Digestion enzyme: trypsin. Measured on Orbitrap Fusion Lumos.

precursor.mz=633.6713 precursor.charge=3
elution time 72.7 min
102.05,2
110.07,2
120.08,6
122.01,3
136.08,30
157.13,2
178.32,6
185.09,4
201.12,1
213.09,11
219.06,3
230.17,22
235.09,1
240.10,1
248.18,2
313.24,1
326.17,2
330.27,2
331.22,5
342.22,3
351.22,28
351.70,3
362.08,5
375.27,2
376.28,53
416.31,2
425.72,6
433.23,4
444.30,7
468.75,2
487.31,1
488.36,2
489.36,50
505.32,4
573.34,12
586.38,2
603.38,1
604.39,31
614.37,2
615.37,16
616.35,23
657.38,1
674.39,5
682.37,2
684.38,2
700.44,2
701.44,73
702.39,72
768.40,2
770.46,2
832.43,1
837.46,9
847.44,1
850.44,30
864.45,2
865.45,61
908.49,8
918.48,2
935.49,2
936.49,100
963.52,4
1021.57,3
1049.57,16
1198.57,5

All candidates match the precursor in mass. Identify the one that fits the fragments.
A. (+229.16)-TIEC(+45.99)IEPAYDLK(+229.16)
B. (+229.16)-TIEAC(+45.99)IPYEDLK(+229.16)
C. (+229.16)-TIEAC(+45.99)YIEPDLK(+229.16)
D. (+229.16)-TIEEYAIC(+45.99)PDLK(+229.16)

Answer D: (+229.16)-TIEEYAIC(+45.99)PDLK(+229.16). The counts of b and y ions that match are 6 for A, 6 for B, 9 for C and 16 for D.

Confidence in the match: 99%
Fragment assignments:
* 102.05 = Imm-E
* 136.08 = Imm-Y
* 185.09 = internal-PD-CO
* 213.09 = internal-PD
* 230.17 = tag ion
* 326.17 = internal-PDL
* 331.22 = b1
* 342.22 = y4-H2O++
* 351.22 = y4++
* 362.08 = internal-C(+45.99)PD
* 376.28 = y1
* 416.31 = a2
* 425.72 = y5++
* 444.30 = b2
* 489.36 = y2
* 573.34 = b3
* 586.38 = y3-H2O
* 604.39 = y3
* 674.39 = a4
* 684.38 = b4-H2O
* 701.44 = y4
* 702.39 = b4
* 832.43 = y5-H2O
* 837.46 = a5
* 847.44 = b5-H2O
* 850.44 = y5
* 865.45 = b5
* 908.49 = a6
* 918.48 = b6-H2O
* 936.49 = b6
* 963.52 = y6
* 1021.57 = a7
* 1049.57 = b7
* 1198.57 = b8